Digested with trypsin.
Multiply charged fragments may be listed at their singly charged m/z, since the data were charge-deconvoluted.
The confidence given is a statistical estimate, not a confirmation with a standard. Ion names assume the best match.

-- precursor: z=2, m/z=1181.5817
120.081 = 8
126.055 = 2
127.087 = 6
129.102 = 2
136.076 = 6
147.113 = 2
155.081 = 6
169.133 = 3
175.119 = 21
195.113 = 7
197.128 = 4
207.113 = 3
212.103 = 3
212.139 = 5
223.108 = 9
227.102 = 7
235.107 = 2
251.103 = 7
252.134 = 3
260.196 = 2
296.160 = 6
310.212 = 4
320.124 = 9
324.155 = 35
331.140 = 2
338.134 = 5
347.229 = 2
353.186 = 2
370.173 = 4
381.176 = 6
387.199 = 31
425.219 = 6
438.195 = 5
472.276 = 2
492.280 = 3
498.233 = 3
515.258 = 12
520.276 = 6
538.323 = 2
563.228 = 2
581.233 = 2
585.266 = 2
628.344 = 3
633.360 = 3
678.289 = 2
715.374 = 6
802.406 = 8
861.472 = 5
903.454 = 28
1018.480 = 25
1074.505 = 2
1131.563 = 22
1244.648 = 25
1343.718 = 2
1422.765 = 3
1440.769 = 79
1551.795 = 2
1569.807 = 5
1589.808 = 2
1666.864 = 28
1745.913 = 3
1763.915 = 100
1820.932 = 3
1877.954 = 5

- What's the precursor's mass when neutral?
  2361.149 Da = 2 × (m/z − 1.00728).

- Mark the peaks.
  120.08 -> immonium F, 127.09 -> internal GP-CO, 136.08 -> immonium Y, 155.08 -> internal GP, 169.13 -> internal PV-CO, 175.12 -> y1, 195.11 -> internal PP, 197.13 -> internal PV, 207.11 -> internal SF-CO, 212.10 -> internal GGP, 223.11 -> a2, 227.10 -> internal PE, 235.11 -> internal SF, 251.10 -> b2, 252.13 -> internal GPP, 310.21 -> internal PVL, 320.12 -> b3-H2O, 324.16 -> internal PPE, 338.13 -> b3, 370.17 -> y3-NH3, 381.18 -> internal GPPE, 387.20 -> y3, 498.23 -> y4-NH3, 515.26 -> y4, 520.28 -> internal PPEPV, 538.32 -> internal PVLLD, 581.23 -> b6-H2O, 628.34 -> y5, 633.36 -> internal PPEPVL, 678.29 -> b7-H2O, 715.37 -> y6, 802.41 -> y7, 903.45 -> y8, 1018.48 -> y9, 1131.56 -> y10, 1244.65 -> y11, 1343.72 -> y12, 1422.77 -> y13-H2O, 1440.77 -> y13, 1551.80 -> y14-H2O, 1569.81 -> y14, 1666.86 -> y15, 1745.91 -> y16-H2O, 1763.92 -> y16, 1820.93 -> y17, 1877.95 -> y18

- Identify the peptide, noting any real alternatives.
  1. SYSFGGPPEPVLLDTSSIQPDR, almost certain

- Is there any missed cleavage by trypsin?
  No missed cleavages.

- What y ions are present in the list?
  y1, y3, y4, y5, y6, y7, y8, y9, y10, y11, y12, y13, y14, y15, y16, y17 and y18.